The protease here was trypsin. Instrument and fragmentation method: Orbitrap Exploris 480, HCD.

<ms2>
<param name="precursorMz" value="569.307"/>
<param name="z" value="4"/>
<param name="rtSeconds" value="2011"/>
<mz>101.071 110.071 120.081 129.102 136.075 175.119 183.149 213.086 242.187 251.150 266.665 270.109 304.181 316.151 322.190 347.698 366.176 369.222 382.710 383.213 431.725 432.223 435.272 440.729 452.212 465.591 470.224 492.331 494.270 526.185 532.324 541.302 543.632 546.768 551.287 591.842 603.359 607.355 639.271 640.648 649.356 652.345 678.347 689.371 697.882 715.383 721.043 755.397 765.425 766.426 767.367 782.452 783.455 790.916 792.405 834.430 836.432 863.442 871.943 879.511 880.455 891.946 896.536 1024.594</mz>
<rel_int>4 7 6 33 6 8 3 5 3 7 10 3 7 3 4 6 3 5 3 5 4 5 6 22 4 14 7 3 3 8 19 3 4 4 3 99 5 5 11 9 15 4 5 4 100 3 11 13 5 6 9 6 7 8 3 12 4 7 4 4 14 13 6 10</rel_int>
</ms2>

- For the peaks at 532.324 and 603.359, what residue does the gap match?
  Difference 71.035, in line with alanine (A) (residue mass 71.037).

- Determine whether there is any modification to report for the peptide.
  None to report.

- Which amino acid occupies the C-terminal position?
  Residue: arginine (R).

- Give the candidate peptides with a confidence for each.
  LKLHDSADPDFRLYAPLFR [0.99]

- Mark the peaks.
  110.071: imm(H), 120.081: imm(F), 136.075: imm(Y), 175.119: y1, 213.086: internal-DP, 242.187: b2, 251.150: internal-LH, 266.665: y4++, 304.181: b5++, 322.190: y2, 347.698: b6++, 366.176: internal-LHD, 383.213: b7++, 431.725: b8-H2O++, 435.272: y3, 440.729: b8++, 465.591: y11+++, 492.331: b4, 494.270: internal-KLHD, 532.324: y4, 546.768: b10++, 591.842: y9++, 603.359: y5, 607.355: b5, 640.648: y16+++, 649.356: y10++, 678.347: y17+++, 689.371: y11-NH3++, 697.882: y11++, 721.043: y18+++, 755.397: y12++, 765.425: b7, 766.426: y6, 790.916: y13++, 792.405: internal-PDFRLY, 834.430: y14++, 836.432: b14++, 871.943: b15++, 879.511: y7, 880.455: b8, 891.946: y15++

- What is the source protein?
  Alpha-2-macroglobulin domain protein (Amuc_1565, B2ULJ9), residues 772 to 790.

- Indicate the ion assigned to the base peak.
  The ion at m/z 697.882 is y11++, corresponding to the last 11 residues (PDFRLYAPLFR), charge 2+.

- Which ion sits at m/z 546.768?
  mz=546.768; ion=b10++; description=the first 10 residues (LKLHDSADPD), charge 2+